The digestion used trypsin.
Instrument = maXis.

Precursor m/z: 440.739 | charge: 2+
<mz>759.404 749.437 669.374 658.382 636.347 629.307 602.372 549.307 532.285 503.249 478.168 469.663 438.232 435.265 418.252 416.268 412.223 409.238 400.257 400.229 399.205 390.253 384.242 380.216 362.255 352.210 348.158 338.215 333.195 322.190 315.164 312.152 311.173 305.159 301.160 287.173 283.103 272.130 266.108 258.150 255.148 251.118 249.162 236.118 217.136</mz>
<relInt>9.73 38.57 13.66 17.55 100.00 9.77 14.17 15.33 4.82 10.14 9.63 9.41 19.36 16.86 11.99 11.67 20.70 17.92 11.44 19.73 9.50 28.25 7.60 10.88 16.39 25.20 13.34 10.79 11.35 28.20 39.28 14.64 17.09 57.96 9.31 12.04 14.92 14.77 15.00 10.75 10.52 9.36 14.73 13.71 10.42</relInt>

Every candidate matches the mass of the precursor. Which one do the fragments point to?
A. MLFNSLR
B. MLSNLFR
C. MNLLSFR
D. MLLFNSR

The answer is B.

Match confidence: confident
Fragment annotation:
217.136 → a2
305.159 → y2-NH3
315.164 → int. LSN
322.190 → y2
418.252 → y3-NH3
435.265 → y3
532.285 → y4-NH3
549.307 → y4
636.347 → y5
749.437 → y6